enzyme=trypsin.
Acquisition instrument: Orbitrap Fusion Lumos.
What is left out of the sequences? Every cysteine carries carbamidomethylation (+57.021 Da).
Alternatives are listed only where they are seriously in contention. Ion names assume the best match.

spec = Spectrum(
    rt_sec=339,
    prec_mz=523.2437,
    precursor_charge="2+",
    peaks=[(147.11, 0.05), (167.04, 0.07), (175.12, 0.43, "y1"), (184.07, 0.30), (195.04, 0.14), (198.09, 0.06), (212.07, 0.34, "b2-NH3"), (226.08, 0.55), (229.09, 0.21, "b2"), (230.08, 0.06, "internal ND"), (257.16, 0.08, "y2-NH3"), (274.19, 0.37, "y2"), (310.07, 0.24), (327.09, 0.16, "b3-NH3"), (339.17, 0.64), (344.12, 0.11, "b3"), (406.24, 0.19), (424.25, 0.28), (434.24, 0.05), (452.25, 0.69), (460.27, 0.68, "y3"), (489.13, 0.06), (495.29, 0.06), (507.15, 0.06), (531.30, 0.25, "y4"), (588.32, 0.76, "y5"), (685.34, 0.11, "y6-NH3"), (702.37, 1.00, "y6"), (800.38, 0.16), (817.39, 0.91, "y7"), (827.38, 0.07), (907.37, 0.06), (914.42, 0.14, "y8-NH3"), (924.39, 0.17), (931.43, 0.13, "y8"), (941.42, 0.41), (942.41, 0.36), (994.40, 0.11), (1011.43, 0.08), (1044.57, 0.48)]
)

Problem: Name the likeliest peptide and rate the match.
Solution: NNDNGAWVR - 99%

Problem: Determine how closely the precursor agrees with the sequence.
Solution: With a calculated m/z of 523.2441, the error comes to -0.8 ppm.